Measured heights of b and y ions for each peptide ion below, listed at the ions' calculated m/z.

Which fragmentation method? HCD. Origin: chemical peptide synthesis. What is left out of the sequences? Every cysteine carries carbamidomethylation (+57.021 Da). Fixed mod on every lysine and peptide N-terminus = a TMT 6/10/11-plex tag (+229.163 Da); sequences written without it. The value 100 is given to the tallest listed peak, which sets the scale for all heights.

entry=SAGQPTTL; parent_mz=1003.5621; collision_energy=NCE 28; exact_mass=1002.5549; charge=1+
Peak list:
[233.15, 1.00] <y2>
[317.20, 6.00] <b1>
[388.24, 12.00] <b2>
[431.25, 10.00] <y4>
[445.26, 12.00] <b3>
[573.32, 100.00] <b4>
[670.37, 3.00] <b5>
[687.37, 1.00] <y7>
[771.42, 14.00] <b6>
[872.47, 16.00] <b7>

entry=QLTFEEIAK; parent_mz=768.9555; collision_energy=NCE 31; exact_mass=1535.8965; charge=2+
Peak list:
[358.23, 100.00] <b1>
[376.28, 54.98] <y1>
[447.31, 54.98] <y2>
[471.31, 60.01] <b2>
[560.40, 37.01] <y3>
[572.36, 47.00] <b3>
[689.44, 36.01] <y4>
[719.43, 23.00] <b4>
[818.48, 33.01] <y5>
[848.47, 33.01] <b5>
[965.55, 36.01] <y6>
[977.51, 40.99] <b6>
[1066.60, 52.98] <y7>
[1090.60, 29.00] <b7>
[1161.64, 24.00] <b8>
[1179.68, 49.00] <y8>

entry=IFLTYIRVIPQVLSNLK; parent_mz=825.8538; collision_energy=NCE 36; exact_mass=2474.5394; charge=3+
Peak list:
[343.25, 50.68] <b1>
[376.28, 67.14] <y1>
[489.36, 32.89] <y2>
[490.32, 23.29] <b2>
[564.35, 6.85] <y8++>
[568.86, 24.66] <b7++>
[603.41, 28.76] <b3>
[618.39, 21.92] <b8++>
[674.93, 21.92] <b9++>
[690.43, 39.72] <y4>
[704.45, 15.06] <b4>
[723.46, 5.48] <b10++>
[787.49, 23.29] <b11++>
[803.52, 34.25] <y5>
[837.02, 17.81] <b12++>
[867.52, 23.29] <b5>
[886.55, 10.96] <y13++>
[893.56, 15.06] <b13++>
[902.59, 13.70] <y6>
[937.08, 41.09] <y14++>
[980.60, 15.06] <b6>
[993.62, 20.54] <y15++>
[994.10, 39.72] <b15++>
[1030.65, 4.11] <y7>
[1050.64, 15.06] <b16++>
[1067.15, 79.44] <y16++>
[1127.70, 100.00] <y8>
[1240.78, 13.70] <y9>
[1339.85, 5.48] <y10>
[1348.86, 15.06] <b9>
[1573.97, 2.74] <b11>

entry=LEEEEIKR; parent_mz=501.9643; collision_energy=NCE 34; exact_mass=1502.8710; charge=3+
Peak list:
[175.12, 56.98] <y1>
[266.69, 6.00] <y2++>
[323.23, 75.98] <y3++>
[343.25, 13.00] <b1>
[387.76, 99.02] <y4++>
[452.28, 100.00] <y5++>
[472.30, 35.01] <b2>
[516.80, 46.00] <y6++>
[581.32, 28.00] <y7++>
[601.34, 52.98] <b3>
[665.39, 89.99] <b7++>
[730.38, 48.00] <b4>
[859.42, 37.99] <b5>
[972.51, 4.00] <b6>

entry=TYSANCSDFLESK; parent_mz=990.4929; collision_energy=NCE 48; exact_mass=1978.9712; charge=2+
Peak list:
[331.22, 100.00] <b1>
[376.28, 25.00] <y1>
[463.31, 31.01] <y2>
[494.28, 48.00] <b2>
[581.31, 52.98] <b3>
[592.35, 12.00] <y3>
[652.35, 15.00] <b4>
[705.43, 6.00] <y4>
[766.39, 12.00] <b5>
[852.50, 4.00] <y5>
[926.42, 3.00] <b6>
[1128.48, 9.00] <b8>

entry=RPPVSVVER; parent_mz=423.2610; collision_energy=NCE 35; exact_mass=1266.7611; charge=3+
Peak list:
[175.12, 91.99] <y1>
[193.64, 9.00] <b1++>
[242.17, 2.00] <b2++>
[290.69, 4.00] <b3++>
[304.16, 8.00] <y2>
[340.23, 3.00] <b4++>
[383.74, 27.00] <b5++>
[386.27, 8.00] <b1>
[393.23, 4.00] <y7++>
[403.23, 32.01] <y3>
[433.28, 33.01] <b6++>
[441.76, 12.00] <y8++>
[482.81, 27.00] <b7++>
[502.30, 21.00] <y4>
[547.33, 27.00] <b8++>
[589.33, 100.00] <y5>
[688.40, 17.00] <y6>
[766.48, 7.00] <b5>
[785.45, 16.00] <y7>
[865.55, 10.00] <b6>
[882.50, 27.00] <y8>
[964.61, 1.00] <b7>

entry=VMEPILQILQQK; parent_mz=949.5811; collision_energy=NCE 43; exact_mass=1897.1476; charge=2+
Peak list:
[329.24, 100.00] <b1>
[376.28, 40.99] <y1>
[460.28, 64.99] <b2>
[504.33, 30.00] <y2>
[589.32, 77.00] <b3>
[632.39, 22.00] <y3>
[686.37, 26.00] <b4>
[745.48, 23.00] <y4>
[799.46, 34.01] <b5>
[858.56, 10.00] <y5>
[912.54, 20.00] <b6>
[986.62, 5.00] <y6>
[1040.60, 18.99] <b7>
[1099.70, 6.00] <y7>
[1153.69, 6.00] <b8>
[1266.77, 2.00] <b9>
[1309.84, 6.00] <y9>
[1569.92, 1.00] <y11>

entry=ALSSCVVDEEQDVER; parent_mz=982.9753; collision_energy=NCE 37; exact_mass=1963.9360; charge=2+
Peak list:
[175.12, 71.00] <y1>
[301.21, 100.00] <b1>
[304.16, 11.00] <y2>
[403.23, 93.02] <y3>
[414.29, 56.01] <b2>
[501.32, 35.01] <b3>
[518.26, 12.00] <y4>
[588.36, 18.99] <b4>
[646.32, 32.01] <y5>
[748.39, 48.00] <b5>
[775.36, 26.00] <y6>
[847.45, 46.00] <b6>
[904.40, 89.01] <y7>
[946.52, 32.01] <b7>
[1019.43, 20.00] <y8>
[1061.55, 48.00] <b8>
[1118.50, 18.99] <y9>
[1190.59, 14.00] <b9>
[1217.56, 11.00] <y10>
[1319.64, 11.00] <b10>
[1377.60, 9.00] <y11>
[1464.63, 14.00] <y12>
[1551.66, 24.00] <y13>
[1562.72, 12.00] <b12>
[1661.79, 1.00] <b13>
[1664.74, 11.00] <y14>
[1790.83, 5.00] <b14>

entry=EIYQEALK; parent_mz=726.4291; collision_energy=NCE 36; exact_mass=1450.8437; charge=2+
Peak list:
[359.21, 100.00] <b1>
[376.28, 77.00] <y1>
[472.30, 64.99] <b2>
[489.36, 29.00] <y2>
[560.40, 37.99] <y3>
[635.36, 39.99] <b3>
[689.44, 46.00] <y4>
[763.42, 37.01] <b4>
[817.50, 27.00] <y5>
[892.46, 47.00] <b5>
[963.50, 40.99] <b6>
[980.56, 56.01] <y6>
[1076.58, 30.00] <b7>
[1093.65, 37.01] <y7>

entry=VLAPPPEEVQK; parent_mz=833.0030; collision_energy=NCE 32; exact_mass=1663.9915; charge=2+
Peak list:
[329.24, 40.99] <b1>
[376.28, 11.00] <y1>
[442.32, 60.99] <b2>
[479.77, 4.00] <y6++>
[504.33, 13.00] <y2>
[513.36, 100.00] <b3>
[528.30, 20.00] <y7++>
[576.83, 26.00] <y8++>
[603.40, 9.00] <y3>
[610.41, 6.00] <b4>
[732.45, 6.00] <y4>
[861.49, 2.00] <y5>
[958.54, 18.99] <y6>
[1055.59, 31.01] <y7>
[1062.60, 1.00] <b8>
[1152.65, 83.01] <y8>
[1223.68, 13.00] <y9>
[1336.77, 7.00] <y10>

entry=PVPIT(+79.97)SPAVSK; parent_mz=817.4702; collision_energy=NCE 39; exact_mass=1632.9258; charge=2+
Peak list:
[327.22, 7.00] <b1>
[376.28, 37.01] <y1>
[426.29, 100.00] <b2>
[463.31, 36.01] <y2>
[523.34, 5.00] <b3>
[562.38, 14.00] <y3>
[633.41, 8.00] <y4>
[636.43, 10.00] <b4>
[730.47, 41.99] <y5>
[817.50, 38.99] <y6>

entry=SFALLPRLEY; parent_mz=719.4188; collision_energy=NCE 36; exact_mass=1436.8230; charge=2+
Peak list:
[182.08, 4.00] <y1>
[317.20, 25.00] <b1>
[424.21, 2.00] <y3>
[464.27, 18.01] <b2>
[507.82, 27.00] <b7++>
[535.31, 42.99] <b3>
[564.36, 7.00] <b8++>
[580.31, 2.00] <y4>
[628.88, 28.00] <b9++>
[648.39, 100.00] <b4>
[677.36, 31.01] <y5>
[761.48, 91.99] <b5>
[790.45, 15.00] <y6>
[858.53, 2.00] <b6>
[903.53, 18.01] <y7>
[974.57, 27.00] <y8>
[1121.64, 31.01] <y9>